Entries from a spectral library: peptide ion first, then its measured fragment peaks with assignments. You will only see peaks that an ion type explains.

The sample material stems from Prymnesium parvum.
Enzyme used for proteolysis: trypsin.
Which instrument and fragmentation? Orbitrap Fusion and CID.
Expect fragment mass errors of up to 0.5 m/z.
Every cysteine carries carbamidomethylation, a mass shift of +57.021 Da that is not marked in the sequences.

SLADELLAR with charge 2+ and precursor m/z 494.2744
173.15	49	a2
175.12	9	y1
201.14	44	b2
246.20	31	y2
272.19	14	b3
359.24	19	y3
387.17	8	b4
394.44	3	y7^2
472.31	17	y4
473.32	4	y4+i
485.21	9	precursor-H2O^2
516.24	7	b5
601.45	8	y5
602.39	4	y5+i
611.30	5	b6-H2O
629.29	10	b6
716.39	23	y6
717.41	8	y6+i
724.35	5	b7-H2O
742.46	13	b7
743.39	6	b7+i
787.47	100	y7
788.45	40	y7+i
813.45	5	b8
How sure: 99%